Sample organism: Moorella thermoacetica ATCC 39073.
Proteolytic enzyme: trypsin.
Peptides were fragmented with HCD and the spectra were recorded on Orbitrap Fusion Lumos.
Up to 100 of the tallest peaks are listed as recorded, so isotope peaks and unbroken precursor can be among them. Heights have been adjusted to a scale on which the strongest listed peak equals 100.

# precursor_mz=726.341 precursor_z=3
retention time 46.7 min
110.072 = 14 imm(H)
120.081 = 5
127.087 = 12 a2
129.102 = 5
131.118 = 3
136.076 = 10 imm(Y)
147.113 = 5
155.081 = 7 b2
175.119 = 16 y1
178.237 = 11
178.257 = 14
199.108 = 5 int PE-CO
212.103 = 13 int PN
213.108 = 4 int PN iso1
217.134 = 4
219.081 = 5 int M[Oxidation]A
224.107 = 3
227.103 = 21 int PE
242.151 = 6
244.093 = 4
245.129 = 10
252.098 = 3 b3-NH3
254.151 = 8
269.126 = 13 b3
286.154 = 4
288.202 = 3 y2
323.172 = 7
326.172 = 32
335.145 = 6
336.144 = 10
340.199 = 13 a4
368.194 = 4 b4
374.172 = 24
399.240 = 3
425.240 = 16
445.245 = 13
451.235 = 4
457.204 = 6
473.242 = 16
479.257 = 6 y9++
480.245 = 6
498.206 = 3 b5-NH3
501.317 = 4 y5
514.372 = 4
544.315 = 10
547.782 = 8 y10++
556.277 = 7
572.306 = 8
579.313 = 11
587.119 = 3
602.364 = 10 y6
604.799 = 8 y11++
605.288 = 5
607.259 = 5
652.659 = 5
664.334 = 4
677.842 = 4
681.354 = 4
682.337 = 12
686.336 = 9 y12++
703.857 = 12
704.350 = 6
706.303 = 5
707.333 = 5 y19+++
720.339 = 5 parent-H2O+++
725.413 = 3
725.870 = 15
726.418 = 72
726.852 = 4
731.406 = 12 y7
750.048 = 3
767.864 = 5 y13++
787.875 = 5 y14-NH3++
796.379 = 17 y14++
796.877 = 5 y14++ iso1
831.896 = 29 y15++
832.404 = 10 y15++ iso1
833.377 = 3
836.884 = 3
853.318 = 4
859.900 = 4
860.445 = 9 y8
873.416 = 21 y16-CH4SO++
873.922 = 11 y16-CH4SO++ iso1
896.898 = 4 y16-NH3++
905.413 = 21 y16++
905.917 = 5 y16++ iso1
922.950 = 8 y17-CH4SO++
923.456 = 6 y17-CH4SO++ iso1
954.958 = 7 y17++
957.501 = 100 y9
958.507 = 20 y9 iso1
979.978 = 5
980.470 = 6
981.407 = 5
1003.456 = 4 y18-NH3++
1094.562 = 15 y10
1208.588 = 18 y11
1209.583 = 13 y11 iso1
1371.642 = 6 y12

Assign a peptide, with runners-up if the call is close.
GPNVM[Oxidation]AGYYNHPEETAAALR
P(correct): 0.99